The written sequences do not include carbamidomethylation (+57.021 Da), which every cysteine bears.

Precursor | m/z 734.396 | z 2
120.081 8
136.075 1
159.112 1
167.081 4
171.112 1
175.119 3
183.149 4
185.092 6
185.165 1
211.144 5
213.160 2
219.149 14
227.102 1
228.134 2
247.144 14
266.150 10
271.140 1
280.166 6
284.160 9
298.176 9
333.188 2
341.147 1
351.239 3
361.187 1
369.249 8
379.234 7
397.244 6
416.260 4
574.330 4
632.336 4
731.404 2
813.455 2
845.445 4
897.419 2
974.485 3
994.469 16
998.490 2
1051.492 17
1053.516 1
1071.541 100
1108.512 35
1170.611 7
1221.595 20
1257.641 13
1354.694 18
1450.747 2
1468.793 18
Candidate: IPSVPENVTDQIR (0.99)
Modifications: none; Formula: C63H106N18O22; Calculated monoisotopic mass: 1466.7729 Da; Bond coverage: 10 of 12; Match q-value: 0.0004
Fragment ions: y9 1071.541, y12 1354.694, y11 1257.641, int PSV-H2O 266.150, b3 298.176, int PSV 284.160, a4 369.249, y10 1170.611, b4-H2O 379.234, b4 397.244, b3-H2O 280.166, int PS 185.092, b2 211.144, a2 183.149, y7 845.445, y5 632.336, y3 416.260, int PS-H2O 167.081, y1 175.119, y8 974.485, y6 731.404, int PE 227.102, int PEN 341.147

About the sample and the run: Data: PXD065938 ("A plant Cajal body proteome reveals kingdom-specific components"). In terms of species, the sample is from Nicotiana benthamiana. Conditions of this sample: material: leaf nuclear fractions and isolated Cajal bodies; extract: fluorescence-activated sorted nuclei and particles, crosslink reversed; method: label-free, Orbitrap Exploris 480, top20 HCD; pooled peak list. The protease used was trypsin. Fragments with a clear isotope pattern were recalculated as singly charged ions.